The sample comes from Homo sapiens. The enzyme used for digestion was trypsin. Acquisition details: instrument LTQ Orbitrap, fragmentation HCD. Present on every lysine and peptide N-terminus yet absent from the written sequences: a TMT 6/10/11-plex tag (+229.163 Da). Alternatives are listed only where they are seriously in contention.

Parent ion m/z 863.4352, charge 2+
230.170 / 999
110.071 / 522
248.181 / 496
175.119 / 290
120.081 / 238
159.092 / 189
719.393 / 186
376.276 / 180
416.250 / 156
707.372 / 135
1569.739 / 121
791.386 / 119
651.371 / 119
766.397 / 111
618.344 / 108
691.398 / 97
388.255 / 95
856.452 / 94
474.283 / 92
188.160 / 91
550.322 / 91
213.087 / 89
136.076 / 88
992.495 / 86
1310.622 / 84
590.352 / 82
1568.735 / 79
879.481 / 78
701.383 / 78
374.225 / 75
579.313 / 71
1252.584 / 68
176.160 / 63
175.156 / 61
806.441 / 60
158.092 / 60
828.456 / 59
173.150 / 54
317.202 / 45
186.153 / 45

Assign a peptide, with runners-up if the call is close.
* WYQVEGMEWLR: 0.99

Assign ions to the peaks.
y1 at 175.119, y3 at 474.283, y6 at 791.386, y10 at 1310.622, b1 at 416.250, b2 at 579.313, b3 at 707.372, b4 at 806.441, b8 at 1252.584, y1-NH3 at 158.092, a1 at 388.255, Y immonium at 136.076, W immonium at 159.092, intact tag at 230.170

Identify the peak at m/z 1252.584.
m/z 1252.584 is assigned as b8, that is, the first 8 residues (WYQVEGME), charge 1+.